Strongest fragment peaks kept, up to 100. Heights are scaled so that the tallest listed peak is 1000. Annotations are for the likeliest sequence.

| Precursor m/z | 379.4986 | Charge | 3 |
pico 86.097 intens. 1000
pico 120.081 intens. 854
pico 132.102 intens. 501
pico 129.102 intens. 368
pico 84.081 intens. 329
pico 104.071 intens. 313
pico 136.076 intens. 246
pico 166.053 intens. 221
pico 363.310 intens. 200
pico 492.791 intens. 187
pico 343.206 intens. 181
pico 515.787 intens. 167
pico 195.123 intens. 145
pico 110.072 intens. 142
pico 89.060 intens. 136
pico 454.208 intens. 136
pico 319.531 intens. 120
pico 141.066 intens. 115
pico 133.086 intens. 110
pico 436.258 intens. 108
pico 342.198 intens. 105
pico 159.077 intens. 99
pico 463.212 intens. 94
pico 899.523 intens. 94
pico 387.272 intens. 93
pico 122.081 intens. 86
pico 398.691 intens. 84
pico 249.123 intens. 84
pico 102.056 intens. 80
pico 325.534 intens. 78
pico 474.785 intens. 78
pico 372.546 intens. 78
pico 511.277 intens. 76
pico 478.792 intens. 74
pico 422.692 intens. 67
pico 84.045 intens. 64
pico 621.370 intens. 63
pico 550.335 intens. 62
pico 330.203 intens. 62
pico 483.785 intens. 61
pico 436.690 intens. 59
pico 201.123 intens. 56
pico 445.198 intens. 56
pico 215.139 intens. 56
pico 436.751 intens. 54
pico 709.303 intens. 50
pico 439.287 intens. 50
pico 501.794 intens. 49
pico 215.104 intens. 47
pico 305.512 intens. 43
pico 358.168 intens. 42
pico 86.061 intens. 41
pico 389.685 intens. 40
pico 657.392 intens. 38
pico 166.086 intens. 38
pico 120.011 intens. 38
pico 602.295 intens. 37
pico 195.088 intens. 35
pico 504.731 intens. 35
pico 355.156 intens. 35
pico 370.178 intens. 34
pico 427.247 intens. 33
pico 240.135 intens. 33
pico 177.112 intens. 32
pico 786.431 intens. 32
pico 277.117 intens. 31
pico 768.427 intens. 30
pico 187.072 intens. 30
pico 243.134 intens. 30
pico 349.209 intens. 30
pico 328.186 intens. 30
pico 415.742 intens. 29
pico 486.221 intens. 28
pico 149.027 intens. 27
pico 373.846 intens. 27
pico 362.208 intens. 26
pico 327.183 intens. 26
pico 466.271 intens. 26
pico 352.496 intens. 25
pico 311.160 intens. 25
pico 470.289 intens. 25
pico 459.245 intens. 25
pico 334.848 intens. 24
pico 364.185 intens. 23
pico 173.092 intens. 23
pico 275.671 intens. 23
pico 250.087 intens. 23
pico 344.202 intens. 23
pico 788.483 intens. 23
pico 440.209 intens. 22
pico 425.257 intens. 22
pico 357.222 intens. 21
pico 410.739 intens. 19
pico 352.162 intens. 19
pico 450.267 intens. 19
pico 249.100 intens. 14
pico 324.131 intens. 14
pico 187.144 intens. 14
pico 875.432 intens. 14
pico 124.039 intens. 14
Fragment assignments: y1 +M[+15.9949] 166.053, b2 +FE 277.117, b6 709.303, b6++ 355.156, b7++ +Y 436.690, b8++ +V 486.221, y2-CH4SO 201.123, y3-CH4SO 364.185, y5-CH4SO 602.295, a2 249.123, prec-CH4SO+++ 358.168, imm. E-H2O 84.045, imm. E 102.056, imm. H 110.072, imm. F 120.081, imm. Y 136.076
Sequences that fit:
1. FEGHTHYVM[+15.9949] | 80%
Measured neutral mass: 1135.474 Da

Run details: Species: Homo sapiens. The sample: strain: HMy2.C1R transfected with HLA-B*40:02; material: B lymphoblastoid cells; extract: HLA class I-bound peptides (W6/32 immunoaffinity, acid elution). Data were acquired on peptides that had not been treated with a protease. Acquisition: HCD on Q Exactive.